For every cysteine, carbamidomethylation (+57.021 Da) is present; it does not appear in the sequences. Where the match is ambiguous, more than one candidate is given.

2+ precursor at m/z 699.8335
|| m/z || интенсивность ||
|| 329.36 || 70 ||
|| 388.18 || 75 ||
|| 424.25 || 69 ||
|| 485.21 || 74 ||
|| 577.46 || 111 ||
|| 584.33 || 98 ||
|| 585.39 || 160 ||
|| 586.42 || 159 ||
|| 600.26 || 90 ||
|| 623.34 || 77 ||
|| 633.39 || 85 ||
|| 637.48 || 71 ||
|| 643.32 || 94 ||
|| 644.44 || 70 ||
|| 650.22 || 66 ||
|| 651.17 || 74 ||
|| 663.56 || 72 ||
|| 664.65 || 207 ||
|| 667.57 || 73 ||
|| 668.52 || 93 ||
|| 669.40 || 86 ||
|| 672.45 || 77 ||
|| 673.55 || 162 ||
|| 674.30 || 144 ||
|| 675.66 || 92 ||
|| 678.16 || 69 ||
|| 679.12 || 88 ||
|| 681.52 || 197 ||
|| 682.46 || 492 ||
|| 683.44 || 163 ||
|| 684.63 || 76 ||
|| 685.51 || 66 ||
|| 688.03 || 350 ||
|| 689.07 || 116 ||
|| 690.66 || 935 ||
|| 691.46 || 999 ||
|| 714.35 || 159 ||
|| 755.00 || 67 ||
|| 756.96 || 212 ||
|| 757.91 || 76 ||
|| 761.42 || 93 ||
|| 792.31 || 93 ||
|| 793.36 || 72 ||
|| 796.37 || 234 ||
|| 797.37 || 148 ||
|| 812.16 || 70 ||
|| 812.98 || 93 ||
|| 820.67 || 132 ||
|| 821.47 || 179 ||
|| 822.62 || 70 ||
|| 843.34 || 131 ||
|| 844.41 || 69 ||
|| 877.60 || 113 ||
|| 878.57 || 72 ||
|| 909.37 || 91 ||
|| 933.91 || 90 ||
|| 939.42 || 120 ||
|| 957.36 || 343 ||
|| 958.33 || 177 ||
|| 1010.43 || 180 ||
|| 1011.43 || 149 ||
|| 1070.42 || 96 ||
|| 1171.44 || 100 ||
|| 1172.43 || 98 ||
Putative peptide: LNTLNENDYFR [very strong, 99%]
PTMs: none; Elemental formula: C61H91N17O21; Theoretical neutral mass: 1397.6575 Da; Explained intensity: 27%; Backbone bonds with an ion: 8 of 10; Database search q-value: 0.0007; Observed mass: 1397.652 Da; Order not fixed by the main ion series: Y9-R11
Fragment ions: 690.66 [p-H2O²⁺]; 957.36 [y7]; 958.33 [y7 13C]; 714.35 [y5]; 843.34 [y6]; 939.42 [y7-H2O]; 1171.44 [y9]; 1070.42 [y8]; 643.32 [y10²⁺]; 600.26 [y4]; 485.21 [y3]; 329.36 [b3]; 424.25 [b4-H2O]; 844.41 [y6 13C]

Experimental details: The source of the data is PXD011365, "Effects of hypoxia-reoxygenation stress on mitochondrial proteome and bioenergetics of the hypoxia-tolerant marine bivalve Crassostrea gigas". The analysed material came from Magallana gigas. The sample: material: gill mitochondria; extract: phosphoprotein-enriched mitochondrial proteins. The peptides come from proteins digested with trypsin. Fragment masses are of low resolution, good to about 0.5 m/z.